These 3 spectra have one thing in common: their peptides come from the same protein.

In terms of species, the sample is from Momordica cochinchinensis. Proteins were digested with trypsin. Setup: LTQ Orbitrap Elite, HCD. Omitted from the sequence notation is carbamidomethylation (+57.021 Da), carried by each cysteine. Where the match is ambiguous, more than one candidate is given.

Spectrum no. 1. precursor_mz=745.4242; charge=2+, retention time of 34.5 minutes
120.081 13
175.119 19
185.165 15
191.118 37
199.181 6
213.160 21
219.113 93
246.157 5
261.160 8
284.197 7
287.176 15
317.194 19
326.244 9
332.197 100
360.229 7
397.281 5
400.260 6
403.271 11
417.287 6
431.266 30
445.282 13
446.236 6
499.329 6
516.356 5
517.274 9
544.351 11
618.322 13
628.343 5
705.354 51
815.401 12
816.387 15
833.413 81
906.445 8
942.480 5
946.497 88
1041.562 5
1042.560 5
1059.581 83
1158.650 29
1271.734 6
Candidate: AFLVLIQSTAEAAR
Assignment confidence: 99%
Marked peaks: 120.081 [F immonium], 175.119 [y1], 185.165 [int. LV-CO], 191.118 [a2], 213.160 [int. LV], 219.113 [b2], 246.157 [y2], 261.160 [int. FL], 317.194 [y3], 326.244 [int. LVL], 332.197 [b3], 360.229 [int. FLV], 403.271 [a4], 431.266 [b4], 446.236 [y4], 516.356 [a5], 517.274 [y5], 544.351 [b5], 618.322 [y6], 705.354 [y7], 815.401 [y8-H2O], 816.387 [y8-NH3], 833.413 [y8], 946.497 [y9], 1041.562 [y10-H2O], 1042.560 [y10-NH3], 1059.581 [y10], 1158.650 [y11], 1271.734 [y12]

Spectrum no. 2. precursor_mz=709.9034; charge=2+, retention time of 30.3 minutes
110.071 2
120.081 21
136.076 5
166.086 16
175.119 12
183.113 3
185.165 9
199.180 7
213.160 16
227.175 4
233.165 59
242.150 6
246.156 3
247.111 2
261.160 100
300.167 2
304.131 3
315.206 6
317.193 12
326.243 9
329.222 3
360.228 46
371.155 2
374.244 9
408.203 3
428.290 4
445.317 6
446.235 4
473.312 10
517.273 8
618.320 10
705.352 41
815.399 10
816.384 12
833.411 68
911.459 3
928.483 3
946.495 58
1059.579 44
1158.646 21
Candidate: FLVLIQSTAEAAR
Assignment confidence: 99%
Marked peaks: 120.081 [F immonium], 175.119 [y1], 185.165 [int. LV-CO], 199.180 [int. LI-CO], 213.160 [int. LV], 227.175 [int. LI], 233.165 [a2], 242.150 [int. IQ], 246.156 [y2], 261.160 [b2], 300.167 [y3-NH3], 317.193 [y3], 326.243 [int. LVL], 360.228 [b3], 408.203 [y8-H2O++], 445.317 [a4], 446.235 [y4], 473.312 [b4], 517.273 [y5], 618.320 [y6], 705.352 [y7], 815.399 [y8-H2O], 816.384 [y8-NH3], 833.411 [y8], 928.483 [y9-H2O], 946.495 [y9], 1059.579 [y10], 1158.646 [y11]

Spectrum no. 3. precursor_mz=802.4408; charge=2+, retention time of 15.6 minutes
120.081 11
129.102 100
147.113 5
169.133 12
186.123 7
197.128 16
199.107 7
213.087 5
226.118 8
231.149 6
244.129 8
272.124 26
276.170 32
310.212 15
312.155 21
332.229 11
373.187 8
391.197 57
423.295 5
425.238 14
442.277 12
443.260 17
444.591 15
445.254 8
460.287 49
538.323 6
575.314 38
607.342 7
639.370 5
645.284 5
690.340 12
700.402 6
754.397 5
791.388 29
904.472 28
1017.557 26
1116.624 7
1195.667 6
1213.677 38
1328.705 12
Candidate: FKDPVLLTDN(deam)QGKK
Assignment confidence: 99%
Marked peaks: 120.081 [F immonium], 129.102 [y1-H2O], 147.113 [y1], 169.133 [int. PV-CO], 186.123 [int. GK], 197.128 [int. PV], 213.087 [int. DP], 244.129 [int. KD], 276.170 [b2], 310.212 [int. PVL], 312.155 [int. DPV], 332.229 [y3], 373.187 [b3-H2O], 391.197 [b3], 423.295 [int. PVLL], 425.238 [int. DPVL], 442.277 [y4-H2O], 443.260 [y4-NH3], 460.287 [y4], 575.314 [y5], 607.342 [y11++], 639.370 [int. PVLLTD], 690.340 [y6], 700.402 [b6], 791.388 [y7], 904.472 [y8], 1017.557 [y9], 1116.624 [y10], 1195.667 [y11-H2O], 1213.677 [y11], 1328.705 [y12]

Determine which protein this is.
rRNA N-glycosylase (LOC111023563, A0A6J1DRD7, Momordica charantia).

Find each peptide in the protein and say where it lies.
AFLVLIQSTAEAAR (178-191), FLVLIQSTAEAAR (179-191), FKDPVLLTDNQGKK (237-250).

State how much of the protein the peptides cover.
In residues: 28 of 297, or 9%.